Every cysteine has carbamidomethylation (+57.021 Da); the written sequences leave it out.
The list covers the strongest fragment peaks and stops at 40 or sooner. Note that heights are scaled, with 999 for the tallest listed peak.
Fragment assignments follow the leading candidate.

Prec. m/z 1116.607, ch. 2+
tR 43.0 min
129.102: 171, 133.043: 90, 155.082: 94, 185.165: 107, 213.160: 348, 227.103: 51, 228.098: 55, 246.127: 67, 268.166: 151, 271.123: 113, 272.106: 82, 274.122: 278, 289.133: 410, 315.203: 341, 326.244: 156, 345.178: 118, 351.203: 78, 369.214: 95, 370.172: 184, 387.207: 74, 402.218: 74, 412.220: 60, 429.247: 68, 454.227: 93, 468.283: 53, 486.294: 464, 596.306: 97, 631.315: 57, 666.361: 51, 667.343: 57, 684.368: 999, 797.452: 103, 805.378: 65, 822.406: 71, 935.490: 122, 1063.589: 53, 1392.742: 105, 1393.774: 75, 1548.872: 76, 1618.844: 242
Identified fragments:
y3 315.203
y4 429.247
y7 684.368
y8 797.452
y14 1392.742
y16 1618.844
b2 213.160
b3 326.244
y1-H2O 129.102
y4-NH3 412.220
y7-H2O 666.361
y7-NH3 667.343
a2 185.165
int PE 227.103
int LC-CO 246.127
int LC 274.122
int CK 289.133
int AIPS 369.214
int PSAN 370.172
int LLC 387.207
int LCK 402.218
int PELN 454.227
int PELNAA 596.306
imm(C(cam)) 133.043
Matches:
* VLLCKPEPELNAAIPSANPAK [highly likely]
Calculated monoisotopic mass: 2231.1984 Da
Explained intensity: 71%
Bond coverage: 8 of 20
Species: Homo sapiens
Residues whose order the peaks leave open: V1-L2, C4-K5, P6-E7, P8-A13, P15-A17, P19-K21

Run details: Sample: Homo sapiens. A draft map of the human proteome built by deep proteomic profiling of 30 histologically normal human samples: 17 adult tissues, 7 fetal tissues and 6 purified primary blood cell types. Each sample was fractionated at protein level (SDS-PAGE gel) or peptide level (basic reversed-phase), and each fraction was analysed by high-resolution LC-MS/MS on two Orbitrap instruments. Sample details: clinical group: histologically normal; time: adult; material: monocytes; extract: basic reversed-phase peptide fractionation; method: basic reversed-phase fractionation, LTQ Orbitrap Elite; fraction: 21. Method used for fragmentation: HCD.